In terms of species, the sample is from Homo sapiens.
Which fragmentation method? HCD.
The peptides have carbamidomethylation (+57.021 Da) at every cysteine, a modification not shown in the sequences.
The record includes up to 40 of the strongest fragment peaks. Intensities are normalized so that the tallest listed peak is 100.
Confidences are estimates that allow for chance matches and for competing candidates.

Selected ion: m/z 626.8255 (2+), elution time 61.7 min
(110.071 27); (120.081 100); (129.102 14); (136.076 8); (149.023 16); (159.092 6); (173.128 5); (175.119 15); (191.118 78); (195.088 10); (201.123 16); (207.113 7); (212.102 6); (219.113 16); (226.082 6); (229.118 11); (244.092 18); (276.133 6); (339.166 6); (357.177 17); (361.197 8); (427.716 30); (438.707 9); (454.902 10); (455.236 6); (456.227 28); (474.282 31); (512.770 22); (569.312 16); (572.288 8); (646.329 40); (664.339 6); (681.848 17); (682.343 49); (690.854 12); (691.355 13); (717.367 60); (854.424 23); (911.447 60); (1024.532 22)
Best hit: DLLGHAGDLWR
Chance of being right: 0.99
Modifications: none; Chemical formula: C56H85N17O16; Theoretical neutral mass: 1251.6360 Da; Precursor error: +0.3 ppm; Matched intensity: 54%; Protein: Organic anion transporter 7 (SLC22A9, Q8IVM8); Position in protein: 5-15; Measured neutral mass: 1251.636 Da
Fragment assignments: 110.071 Imm-H | 159.092 Imm-W | 175.119 y1 | 195.088 internal GH | 201.123 a2 | 229.118 b2 | 244.092 internal AGD | 357.177 internal AGDL | 361.197 y2 | 427.716 y7++ | 456.227 y8++ | 474.282 y3 | 512.770 y9++ | 569.312 y10++ | 646.329 y5 | 664.339 b7 | 717.367 y6 | 854.424 y7 | 911.447 y8 | 1024.532 y9